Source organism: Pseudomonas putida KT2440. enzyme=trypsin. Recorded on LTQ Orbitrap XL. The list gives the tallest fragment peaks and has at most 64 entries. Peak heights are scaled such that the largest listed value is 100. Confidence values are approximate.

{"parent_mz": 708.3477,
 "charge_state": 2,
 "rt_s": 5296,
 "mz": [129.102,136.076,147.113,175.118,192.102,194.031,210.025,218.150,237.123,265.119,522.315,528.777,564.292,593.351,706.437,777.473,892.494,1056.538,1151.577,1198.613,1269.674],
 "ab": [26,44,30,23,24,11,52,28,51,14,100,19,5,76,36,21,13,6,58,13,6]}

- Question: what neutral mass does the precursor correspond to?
  1414.681 Da, found by subtracting 1.00728 from the m/z and multiplying the difference by 2.

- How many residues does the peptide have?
  The peptide has 13 residues.

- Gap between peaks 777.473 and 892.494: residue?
  The spacing of 115.021 matches aspartate (D), whose residue mass is 115.027.

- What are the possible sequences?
  YTGSDDALAPLHR 99%

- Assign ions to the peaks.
  136.076 [imm Y], 175.118 [y1], 237.123 [a2], 265.119 [b2], 522.315 [y4], 593.351 [y5], 706.437 [y6], 777.473 [y7], 892.494 [y8], 1151.577 [y11]

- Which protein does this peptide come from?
  Transcription-repair-coupling factor (mfd, Q88KZ1), residues 534 to 546.

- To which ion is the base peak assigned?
  What appears at m/z 522.315 is y4, namely the last 4 residues (PLHR), charge 1+.

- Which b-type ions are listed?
  b2.